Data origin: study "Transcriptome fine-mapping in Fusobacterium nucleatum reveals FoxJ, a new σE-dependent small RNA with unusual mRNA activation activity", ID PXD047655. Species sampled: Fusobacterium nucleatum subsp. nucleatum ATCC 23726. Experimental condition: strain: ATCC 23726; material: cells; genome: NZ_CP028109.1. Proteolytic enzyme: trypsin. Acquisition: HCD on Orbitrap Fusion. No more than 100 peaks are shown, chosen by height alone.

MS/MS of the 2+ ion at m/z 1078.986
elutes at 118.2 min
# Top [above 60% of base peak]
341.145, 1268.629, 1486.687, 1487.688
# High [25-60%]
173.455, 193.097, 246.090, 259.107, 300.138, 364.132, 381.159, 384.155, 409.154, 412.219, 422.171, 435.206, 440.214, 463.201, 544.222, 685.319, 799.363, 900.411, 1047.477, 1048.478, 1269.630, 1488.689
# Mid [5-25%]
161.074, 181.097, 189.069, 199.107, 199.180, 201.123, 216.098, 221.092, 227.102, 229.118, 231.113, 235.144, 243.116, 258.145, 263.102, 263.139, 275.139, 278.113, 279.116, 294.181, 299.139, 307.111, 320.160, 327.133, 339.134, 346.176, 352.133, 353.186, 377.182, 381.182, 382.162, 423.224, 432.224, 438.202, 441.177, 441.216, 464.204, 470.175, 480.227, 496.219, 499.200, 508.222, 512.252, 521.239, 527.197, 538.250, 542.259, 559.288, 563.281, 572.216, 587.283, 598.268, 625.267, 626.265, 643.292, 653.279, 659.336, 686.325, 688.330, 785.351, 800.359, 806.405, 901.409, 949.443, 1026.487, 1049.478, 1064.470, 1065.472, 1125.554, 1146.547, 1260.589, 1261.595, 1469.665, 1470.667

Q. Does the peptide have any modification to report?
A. Negative.

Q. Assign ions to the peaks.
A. y3 (423.22), y4 (538.25), y5 (685.32), y6 (799.36), y7 (900.41), y8 (1047.48), y9 (1146.55), y10 (1260.59), y12 (1486.69), b2 (189.07), b3 (246.09), b4 (409.15), b5 (572.22), y2-H2O (258.15), y12-NH3 (1469.67), b6-H2O (653.28), a2 (161.07), a4 (381.16), a5 (544.22), internal PEN (341.15), internal MGY (352.13), internal GYY (384.16), internal VPEN (440.21), internal PENVF (587.28), internal PENVFT (688.33), a4 iso1 (382.16), internal VPEN iso1 (441.22), y5 iso1 (686.33), y7 iso1 (901.41), y8 iso1 (1048.48), y8 iso2 (1049.48), y10 iso1 (1261.60), y12-NH3 iso1 (1470.67), y12 iso1 (1487.69), y12 iso2 (1488.69)

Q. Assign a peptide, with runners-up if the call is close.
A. GMGYYVPENVFTNFDFEK - 99%